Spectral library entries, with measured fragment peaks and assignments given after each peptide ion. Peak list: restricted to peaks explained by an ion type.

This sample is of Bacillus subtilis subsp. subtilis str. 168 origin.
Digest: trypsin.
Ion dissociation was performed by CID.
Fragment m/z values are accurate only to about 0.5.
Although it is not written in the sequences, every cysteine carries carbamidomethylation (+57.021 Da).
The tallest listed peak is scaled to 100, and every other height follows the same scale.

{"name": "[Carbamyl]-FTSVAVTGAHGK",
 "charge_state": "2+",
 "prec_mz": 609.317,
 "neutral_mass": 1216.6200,
 "msms": [[361.14, 29, "b3-H2O+"], [460.20, 52, "b4-H2O+"], [463.87, 7, "y10++"], [469.30, 27, "y5+"], [478.31, 17, "b4+"], [505.34, 7, "y11-H2O++"], [514.26, 30, "y11++"], [549.30, 29, "b5+"], [570.32, 49, "y6+"], [600.40, 96, "precursor-H2O++"], [648.33, 9, "b6+"], [669.38, 37, "y7+"], [670.41, 6, "y7+ isotope"], [740.45, 100, "y8+"], [741.47, 20, "y8+ isotope"], [749.45, 12, "b7+"], [839.55, 18, "y9+"], [926.56, 19, "y10+"], [1014.61, 14, "b10+"], [1027.67, 6, "y11+"], [1071.63, 9, "b11+"]]}
Estimated probability: 0.90